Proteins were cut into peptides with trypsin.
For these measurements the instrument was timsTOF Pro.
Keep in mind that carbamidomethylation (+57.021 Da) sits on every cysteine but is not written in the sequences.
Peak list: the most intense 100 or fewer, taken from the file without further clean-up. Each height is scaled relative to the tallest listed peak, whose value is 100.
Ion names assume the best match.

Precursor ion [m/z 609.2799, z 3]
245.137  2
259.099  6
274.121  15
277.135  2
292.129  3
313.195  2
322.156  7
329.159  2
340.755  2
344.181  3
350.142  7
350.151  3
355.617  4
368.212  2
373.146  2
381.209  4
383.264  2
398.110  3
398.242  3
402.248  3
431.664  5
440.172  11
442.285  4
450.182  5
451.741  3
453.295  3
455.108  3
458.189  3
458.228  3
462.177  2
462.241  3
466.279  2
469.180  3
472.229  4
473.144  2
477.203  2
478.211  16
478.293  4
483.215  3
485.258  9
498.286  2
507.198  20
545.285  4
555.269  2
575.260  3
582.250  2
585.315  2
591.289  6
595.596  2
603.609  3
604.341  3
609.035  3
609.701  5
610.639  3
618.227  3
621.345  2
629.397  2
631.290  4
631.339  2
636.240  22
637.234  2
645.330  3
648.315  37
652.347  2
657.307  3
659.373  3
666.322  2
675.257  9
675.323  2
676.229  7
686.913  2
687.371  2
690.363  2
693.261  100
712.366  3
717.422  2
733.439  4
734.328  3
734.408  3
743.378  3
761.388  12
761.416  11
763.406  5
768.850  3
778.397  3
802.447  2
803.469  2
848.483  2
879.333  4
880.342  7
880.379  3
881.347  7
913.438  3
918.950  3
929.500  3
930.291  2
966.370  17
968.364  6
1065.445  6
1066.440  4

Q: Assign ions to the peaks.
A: 450.182 is y3+, 507.198 is y4+, 636.240 is y5+, 693.261 is y6+, 879.333 is y7+, 440.172 is y7++, 966.370 is y8+, 1065.445 is y9+, 350.151 is b2+, 478.211 is b3+, 591.289 is b4+, 648.315 is b5+, 761.388 is b6+, 618.227 is y5-H2O+, 675.257 is y6-H2O+, 676.229 is y6-NH3+, 431.664 is y7-NH3++, 631.290 is b5-NH3+, 743.378 is b6-H2O+, 929.500 is b8-H2O+, 322.156 is a2+, 603.609 is p-NH3+++, 292.129 is internal YQ, 383.264 is internal IGIV, 1066.440 is y9+ iso1

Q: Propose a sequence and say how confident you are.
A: WYQIGIVSWGEGCDR, 0.99

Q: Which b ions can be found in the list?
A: b2, b3, b4, b5 and b6.